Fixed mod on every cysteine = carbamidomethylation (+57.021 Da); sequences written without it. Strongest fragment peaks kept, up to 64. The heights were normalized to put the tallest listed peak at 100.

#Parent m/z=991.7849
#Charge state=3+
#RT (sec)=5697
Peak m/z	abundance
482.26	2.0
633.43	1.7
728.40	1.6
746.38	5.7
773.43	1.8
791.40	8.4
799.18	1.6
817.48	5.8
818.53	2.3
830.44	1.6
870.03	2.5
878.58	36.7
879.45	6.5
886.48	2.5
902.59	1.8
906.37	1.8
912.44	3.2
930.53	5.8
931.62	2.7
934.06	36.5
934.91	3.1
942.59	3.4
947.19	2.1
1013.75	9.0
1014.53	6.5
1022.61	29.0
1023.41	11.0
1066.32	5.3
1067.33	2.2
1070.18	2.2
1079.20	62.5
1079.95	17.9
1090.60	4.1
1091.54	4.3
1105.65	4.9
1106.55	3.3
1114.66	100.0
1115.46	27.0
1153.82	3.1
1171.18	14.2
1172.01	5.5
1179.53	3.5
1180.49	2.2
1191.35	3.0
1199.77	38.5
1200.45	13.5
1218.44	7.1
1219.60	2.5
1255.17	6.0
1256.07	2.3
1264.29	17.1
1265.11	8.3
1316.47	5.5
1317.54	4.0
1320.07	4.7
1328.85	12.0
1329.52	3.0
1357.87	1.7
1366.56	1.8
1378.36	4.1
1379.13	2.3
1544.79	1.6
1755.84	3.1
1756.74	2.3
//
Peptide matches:
  AFVEEGIALCQPDQVHICDGSEQENK, near certain
Modifications: only the fixed ones | Molecular formula: C124H193N35O46S2 | Theoretical neutral mass: 2972.3280 Da | Precursor mass error: +1.6 ppm | From protein: Phosphoenolpyruvate carboxykinase [GTP] (Pepck1, P20007) | Location: 54-79 | Taxon: Drosophila melanogaster
Marked peaks: 746.38 [b7]; 791.40 [y7]; 817.48 [b8]; 818.53 [b8 13C]; 878.58 [y15++]; 906.37 [y8]; 912.44 [b9-H2O]; 930.53 [b9]; 931.62 [b9 13C]; 942.59 [y16++]; 1013.75 [y17-H2O++ or y17-NH3++]; 1022.61 [y17++]; 1066.32 [y9]; 1067.33 [y9 13C]; 1079.20 [y18++]; 1090.60 [b10]; 1105.65 [y19-H2O++]; 1114.66 [y19++]; 1171.18 [y20++]; 1179.53 [y10]; 1180.49 [y10 13C]; 1199.77 [y21++]; 1200.45 [b11-H2O]; 1255.17 [y22-H2O++]; 1264.29 [y22++]; 1316.47 [y11]; 1317.54 [y11 13C]; 1328.85 [y23++]; 1378.36 [y24++]; 1755.84 [y15]; 1756.74 [y15 13C]

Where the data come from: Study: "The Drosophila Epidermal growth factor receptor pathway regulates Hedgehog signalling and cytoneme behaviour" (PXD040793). Sampled organism(s): Drosophila melanogaster. The sample: material: whole larvae; genotype: act-Gal4, Gal80ts > UAS-Ihog-RFP; treatment: RFP-Trap pull-down of Ihog-RFP; time: 18 h transgene expression; extract: RFP-Trap immunoprecipitate. The protein sample was treated with trypsin for digestion. The measurements used LTQ Orbitrap Velos as the mass spectrometer and CID for fragmentation. The fragment scans are low resolution (about ±0.5 m/z).